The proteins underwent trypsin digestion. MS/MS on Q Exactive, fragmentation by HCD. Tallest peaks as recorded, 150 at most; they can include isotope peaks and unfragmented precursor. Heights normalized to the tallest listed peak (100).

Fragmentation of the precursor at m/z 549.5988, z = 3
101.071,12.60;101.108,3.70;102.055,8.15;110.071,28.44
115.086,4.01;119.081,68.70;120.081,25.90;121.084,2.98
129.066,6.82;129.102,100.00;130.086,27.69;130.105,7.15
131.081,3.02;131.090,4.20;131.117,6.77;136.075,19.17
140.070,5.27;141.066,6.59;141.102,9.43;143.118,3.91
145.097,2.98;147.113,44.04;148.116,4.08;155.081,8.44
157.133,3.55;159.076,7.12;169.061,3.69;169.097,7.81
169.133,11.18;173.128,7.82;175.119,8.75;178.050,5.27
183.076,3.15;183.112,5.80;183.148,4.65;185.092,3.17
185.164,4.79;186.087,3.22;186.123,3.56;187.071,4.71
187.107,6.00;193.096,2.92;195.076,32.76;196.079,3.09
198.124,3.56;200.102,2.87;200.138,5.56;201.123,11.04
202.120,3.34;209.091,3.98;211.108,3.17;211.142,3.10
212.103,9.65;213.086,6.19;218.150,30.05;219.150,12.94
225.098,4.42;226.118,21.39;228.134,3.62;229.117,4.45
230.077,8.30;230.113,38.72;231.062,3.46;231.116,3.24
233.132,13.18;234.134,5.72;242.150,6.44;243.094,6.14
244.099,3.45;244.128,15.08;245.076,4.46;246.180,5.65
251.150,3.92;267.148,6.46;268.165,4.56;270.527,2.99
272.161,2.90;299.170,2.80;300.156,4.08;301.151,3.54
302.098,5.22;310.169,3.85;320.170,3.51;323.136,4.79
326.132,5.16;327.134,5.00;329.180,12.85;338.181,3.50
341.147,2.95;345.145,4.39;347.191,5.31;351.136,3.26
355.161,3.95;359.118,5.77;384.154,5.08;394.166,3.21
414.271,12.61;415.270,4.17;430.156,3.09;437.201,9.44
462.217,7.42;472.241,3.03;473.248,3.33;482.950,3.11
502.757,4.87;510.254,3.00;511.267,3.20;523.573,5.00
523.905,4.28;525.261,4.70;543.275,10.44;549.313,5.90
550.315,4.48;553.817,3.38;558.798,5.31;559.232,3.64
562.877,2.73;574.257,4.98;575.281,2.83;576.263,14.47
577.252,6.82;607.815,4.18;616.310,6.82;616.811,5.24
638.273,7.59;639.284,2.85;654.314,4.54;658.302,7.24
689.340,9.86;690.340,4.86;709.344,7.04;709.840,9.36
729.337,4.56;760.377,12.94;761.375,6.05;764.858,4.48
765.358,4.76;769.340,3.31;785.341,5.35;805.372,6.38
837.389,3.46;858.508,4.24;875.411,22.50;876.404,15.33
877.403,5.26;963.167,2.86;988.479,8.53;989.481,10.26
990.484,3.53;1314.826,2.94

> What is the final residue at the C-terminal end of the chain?
K, that is, lysine.

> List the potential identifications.
TQADDKLDALNDEAK (confidence 99%)

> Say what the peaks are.
129.102	y_1-18
147.113	y_1
230.113	b_2
218.150	y_2
130.086	y_1-17
875.411	y_8
576.263	y_5
760.377	y_7
329.180	y_3-18
101.071	immonium Q
201.123	y_2-17
989.481	y_9 M+1
689.340	y_6
212.103	b_2-18
709.840	y_13^2 M+1
988.479	y_9
102.055	immonium E
462.217	y_4
130.105	y_1-18 M+1
709.344	y_13^2
616.310	y_11^2
213.086	b_2-17
761.375	y_7 M+1
359.118	int. NDE
200.138	y_2-18
558.798	y_10^2
347.191	y_3
616.811	y_11^2 M+1
302.098	int. ADD
690.340	y_6 M+1
765.358	y_14-17^2 M+1
764.858	y_14-17^2
131.090	y_1-17 M+1
148.116	y_1 M+1
300.156	int. LDA
101.108	immonium K
559.232	y_5-17
301.151	b_3
990.484	y_9 M+2
202.120	a_2
231.116	b_2 M+1
430.156	int. QADD
472.241	int. DDKL
299.170	int. ALN

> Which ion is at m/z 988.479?
Assignment for m/z 988.479: y_9, i.e. the last 9 residues (LDALNDEAK), charge 1+.

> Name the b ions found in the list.
b2 and b3.